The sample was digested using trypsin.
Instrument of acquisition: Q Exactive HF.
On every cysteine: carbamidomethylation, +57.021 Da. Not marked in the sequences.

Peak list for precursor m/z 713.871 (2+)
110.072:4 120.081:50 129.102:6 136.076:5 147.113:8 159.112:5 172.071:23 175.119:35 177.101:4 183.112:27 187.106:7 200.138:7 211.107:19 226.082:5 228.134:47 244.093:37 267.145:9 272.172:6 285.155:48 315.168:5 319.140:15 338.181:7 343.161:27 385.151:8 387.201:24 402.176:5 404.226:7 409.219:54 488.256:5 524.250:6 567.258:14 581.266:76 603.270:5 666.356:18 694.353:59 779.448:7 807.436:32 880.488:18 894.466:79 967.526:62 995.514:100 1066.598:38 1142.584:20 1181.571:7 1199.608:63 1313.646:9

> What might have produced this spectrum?
INGFTSLIGDAYR
Estimated confidence: 99%
Other possibilities: nothing close

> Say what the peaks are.
y9 at 995.514; y8 at 894.466; y5 at 581.266; y11 at 1199.608; y6 at 694.353; y3 at 409.219; imm. F at 120.081; b3 at 285.155; b2 at 228.134; internal GDA at 244.093; y1 at 175.119; y7 at 807.436; internal NG at 172.071; y10 at 1142.584; b2-NH3 at 211.107; internal NGF at 319.140; y12 at 1313.646; b3-H2O at 267.145; a2 at 200.138; y2 at 338.181; y4 at 524.250; imm. Y at 136.076; b6-NH3 at 603.270

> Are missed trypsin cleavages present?
None.

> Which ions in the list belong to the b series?
b2 and b3.

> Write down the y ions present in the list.
y1, y2, y3, y4, y5, y6, y7, y8, y9, y10, y11 and y12.

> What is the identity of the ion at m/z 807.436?
m/z 807.436 is y7: the last 7 residues (LIGDAYR), charge 1+.